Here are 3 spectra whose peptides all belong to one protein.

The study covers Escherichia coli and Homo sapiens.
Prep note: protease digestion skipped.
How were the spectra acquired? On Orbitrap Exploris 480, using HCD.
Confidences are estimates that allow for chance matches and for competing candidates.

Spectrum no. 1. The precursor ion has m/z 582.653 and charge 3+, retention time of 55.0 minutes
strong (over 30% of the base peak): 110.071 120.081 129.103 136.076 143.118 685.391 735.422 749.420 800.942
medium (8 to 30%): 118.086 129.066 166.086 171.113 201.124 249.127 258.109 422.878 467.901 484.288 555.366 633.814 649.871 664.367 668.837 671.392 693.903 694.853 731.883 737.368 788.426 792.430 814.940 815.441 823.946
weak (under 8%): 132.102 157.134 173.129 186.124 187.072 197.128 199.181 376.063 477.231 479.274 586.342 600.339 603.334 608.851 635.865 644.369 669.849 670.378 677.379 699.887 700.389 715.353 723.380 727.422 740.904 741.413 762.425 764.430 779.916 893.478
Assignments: [(118.086, "y(1) +V"), (249.127, "y(2) +M"), (603.334, "y(10)(2+)"), (731.883, "y(13)(2+) +AAD"), (788.426, "y(14)(2+) +I"), (823.946, "y(15)(2+) +A"), (171.113, "b(2) +VA"), (649.871, "b(12)(2+)"), (685.391, "b(13)(2+) +A"), (749.420, "b(14)(2+) +Q"), (814.940, "b(15)(2+) +M"), (779.916, "y(14)-NH3(2+)"), (740.904, "b(14)-NH3(2+)"), (143.118, "a(2)"), (258.109, "int(AAD)"), (120.081, "imm F"), (815.441, "b(15)(2+)+i")]
Peptide candidates:
1) VAIAADRRFGIQAQMV, very strong

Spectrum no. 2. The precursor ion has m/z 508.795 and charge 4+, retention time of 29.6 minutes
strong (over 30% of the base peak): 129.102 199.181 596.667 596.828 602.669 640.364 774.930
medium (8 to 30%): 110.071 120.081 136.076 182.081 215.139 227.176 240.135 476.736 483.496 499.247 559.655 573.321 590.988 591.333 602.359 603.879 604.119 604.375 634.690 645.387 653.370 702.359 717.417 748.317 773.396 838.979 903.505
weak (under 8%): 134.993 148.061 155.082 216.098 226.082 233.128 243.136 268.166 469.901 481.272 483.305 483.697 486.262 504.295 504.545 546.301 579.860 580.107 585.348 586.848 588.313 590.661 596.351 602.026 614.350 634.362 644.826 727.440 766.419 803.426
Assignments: [(546.301, "y(9)(2+)"), (596.828, "y(10)(2+) +T"), (653.370, "y(11)(2+) +I"), (717.417, "y(12)(2+) +K"), (774.930, "y(13)(2+) +D"), (838.979, "y(14)(2+) +K"), (559.655, "y(14)(3+)"), (903.505, "y(15)(2+) +E"), (602.669, "y(15)(3+)"), (640.364, "y(16)(3+) +I"), (227.176, "b(2) +II"), (727.440, "b(6)"), (588.313, "y(10)-NH3(2+)"), (766.419, "y(13)-NH3(2+)"), (199.181, "a(2)"), (504.295, "parent-H2O(4+)"), (215.139, "int(IT)"), (243.136, "int(IE)"), (504.545, "parent-H2O(4+)+i")]
Peptide candidates:
1) IIEKDKITTRTLKARMD, very strong

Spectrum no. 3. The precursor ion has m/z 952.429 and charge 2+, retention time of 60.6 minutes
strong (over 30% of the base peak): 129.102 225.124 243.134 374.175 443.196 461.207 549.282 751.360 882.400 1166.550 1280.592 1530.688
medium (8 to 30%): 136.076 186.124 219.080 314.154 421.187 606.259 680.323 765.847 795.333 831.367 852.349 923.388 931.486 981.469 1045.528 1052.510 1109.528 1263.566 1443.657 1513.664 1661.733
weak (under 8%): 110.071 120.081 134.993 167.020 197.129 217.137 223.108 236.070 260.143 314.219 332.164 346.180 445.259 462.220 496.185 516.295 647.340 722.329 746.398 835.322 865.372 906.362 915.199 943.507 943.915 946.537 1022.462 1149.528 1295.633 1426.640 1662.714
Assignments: [(236.070, "y(2) +NC"), (421.187, "y(4) +GK"), (549.282, "y(5) +K"), (680.323, "y(6) +M"), (751.360, "y(7) +A"), (882.400, "y(8) +M"), (981.469, "y(9) +V"), (1052.510, "y(10) +A"), (1109.528, "y(11) +G"), (1166.550, "y(12) +G"), (1280.592, "y(13) +N"), (1443.657, "y(14) +Y"), (722.329, "y(14)(2+)"), (1530.688, "y(15) +S"), (765.847, "y(15)(2+)"), (1661.733, "y(16) +M"), (831.367, "y(16)(2+)"), (243.134, "b(2) +[Acetyl]-SI"), (374.175, "b(3) +M"), (461.207, "b(4) +S"), (795.333, "b(7) +YNG"), (852.349, "b(8) +G"), (923.388, "b(9) +A"), (1022.462, "b(10) +V"), (865.372, "y(8)-NH3"), (1149.528, "y(12)-NH3"), (1263.566, "y(13)-NH3"), (1426.640, "y(14)-NH3"), (1513.664, "y(15)-NH3"), (225.124, "b(2)-H2O"), (443.196, "b(4)-H2O"), (606.259, "b(5)-H2O"), (835.322, "b(8)-NH3"), (906.362, "b(9)-NH3"), (346.180, "a(3)"), (943.915, "parent-NH3(2+)"), (186.124, "int(KG)"), (219.080, "int(MS)"), (260.143, "int(MK)"), (314.154, "int(IMS-H2O)"), (314.219, "int(KGK)"), (332.164, "int(IMS)"), (445.259, "int(MKGK)"), (462.220, "int(MAMK)"), (496.185, "int(MSYN)"), (136.076, "imm Y")]
Peptide candidates:
1) [Acetyl]-SIMSYNGGAVMAMKGKNC, very strong

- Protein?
  Proteasome subunit beta type-3 (PSMB3, P49720, Homo sapiens).

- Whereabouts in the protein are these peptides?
  SIMSYNGGAVMAMKGKNC (2-19), VAIAADRRFGIQAQMV (20-35), IIEKDKITTRTLKARMD (189-205).

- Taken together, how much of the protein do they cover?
  Of the 205 residues in the protein, the peptides cover 51, or 25%.